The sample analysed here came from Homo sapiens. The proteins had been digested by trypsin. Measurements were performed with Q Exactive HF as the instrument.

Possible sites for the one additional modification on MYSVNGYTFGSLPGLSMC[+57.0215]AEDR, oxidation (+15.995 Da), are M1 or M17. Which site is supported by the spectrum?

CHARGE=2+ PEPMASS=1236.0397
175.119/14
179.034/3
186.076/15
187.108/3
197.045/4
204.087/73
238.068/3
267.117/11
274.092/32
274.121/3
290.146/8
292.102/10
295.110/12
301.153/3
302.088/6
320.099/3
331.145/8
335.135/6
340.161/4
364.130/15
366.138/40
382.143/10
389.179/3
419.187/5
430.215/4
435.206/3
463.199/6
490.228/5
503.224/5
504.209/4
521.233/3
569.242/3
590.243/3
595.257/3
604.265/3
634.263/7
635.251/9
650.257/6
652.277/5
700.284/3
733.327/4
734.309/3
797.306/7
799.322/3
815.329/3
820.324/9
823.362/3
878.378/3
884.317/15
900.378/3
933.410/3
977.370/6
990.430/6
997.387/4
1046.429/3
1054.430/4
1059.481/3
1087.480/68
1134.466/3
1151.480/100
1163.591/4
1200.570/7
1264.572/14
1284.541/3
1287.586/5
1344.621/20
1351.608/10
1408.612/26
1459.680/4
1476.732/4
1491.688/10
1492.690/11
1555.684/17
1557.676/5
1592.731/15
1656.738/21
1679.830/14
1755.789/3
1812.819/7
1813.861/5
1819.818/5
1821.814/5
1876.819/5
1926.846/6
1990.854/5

Modification at M17 explains y10 at 1151.480, y13 at 1408.612 and y15 at 1656.738; modification at M1 does not. The modification lies on M17, hence MYSVNGYTFGSLPGLSM[+15.9949]C[+57.0215]AEDR.

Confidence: 99%
Identified fragments: 175.119 -> y1; 290.146 -> y2; 419.187 -> y3; 490.228 -> y4; 650.257 -> y5; 797.306 -> y6; 884.317 -> y7; 1054.430 -> y9; 1151.480 -> y10; 1264.572 -> y11; 1351.608 -> y12; 1408.612 -> y13; 1555.684 -> y14; 1656.738 -> y15; 1819.818 -> y16; 1876.819 -> y17; 1990.854 -> y18; 295.110 -> b2; 382.143 -> b3; 595.257 -> b5; 652.277 -> b6; 815.329 -> b7; 1821.814 -> b17; 820.324 -> y7-CH4SO; 933.410 -> y8-CH4SO; 990.430 -> y9-CH4SO; 1087.480 -> y10-CH4SO; 1134.466 -> y10-NH3; 1200.570 -> y11-CH4SO; 1344.621 -> y13-CH4SO; 1491.688 -> y14-CH4SO; 1592.731 -> y15-CH4SO; 1812.819 -> y17-CH4SO; 364.130 -> b3-H2O; 463.199 -> b4-H2O; 634.263 -> b6-H2O; 635.251 -> b6-NH3; 1046.429 -> b9-NH3; 267.117 -> a2; 187.108 -> int(SV); 301.153 -> int(SVN); 335.135 -> int(NGY); 1492.690 -> y14-CH4SO iso1